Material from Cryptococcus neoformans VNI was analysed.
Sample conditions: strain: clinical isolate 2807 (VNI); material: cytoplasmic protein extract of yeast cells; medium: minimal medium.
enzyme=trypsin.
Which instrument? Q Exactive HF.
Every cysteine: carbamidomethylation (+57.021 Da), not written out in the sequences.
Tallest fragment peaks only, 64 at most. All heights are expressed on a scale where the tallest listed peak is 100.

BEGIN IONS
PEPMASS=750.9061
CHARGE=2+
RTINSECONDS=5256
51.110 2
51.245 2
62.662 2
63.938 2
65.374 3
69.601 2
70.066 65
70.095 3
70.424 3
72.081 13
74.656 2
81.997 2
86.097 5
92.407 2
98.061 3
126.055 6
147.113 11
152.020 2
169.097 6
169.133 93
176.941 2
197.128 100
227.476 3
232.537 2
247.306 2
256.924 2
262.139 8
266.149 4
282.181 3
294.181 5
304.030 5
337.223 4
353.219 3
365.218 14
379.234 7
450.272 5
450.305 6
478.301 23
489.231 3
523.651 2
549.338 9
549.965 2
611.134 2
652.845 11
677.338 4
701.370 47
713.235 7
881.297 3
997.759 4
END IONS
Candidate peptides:
* VPPAIAQFSNTLDK	99%
Elemental formula: C68H109N17O21
Backbone bonds with an ion: 9 of 13
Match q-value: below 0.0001
Order not shown by the fragments: Q7-F8, S9-L12
Marked peaks:
b2 197.128
a2 169.133
imm(P) 70.066
y13(2+) 701.370
b5 478.301
b4 365.218
imm(V) 72.081
y12(2+) 652.845
y1 147.113
b6 549.338
y2 262.139
internal PPAI 379.234
a5 450.305
internal PA 169.097
b3 294.181
imm(L/I) 86.097
internal PPAIA 450.272
a4 337.223
internal PPA 266.149
y6 677.338
internal PAI 282.181
internal PAIA 353.219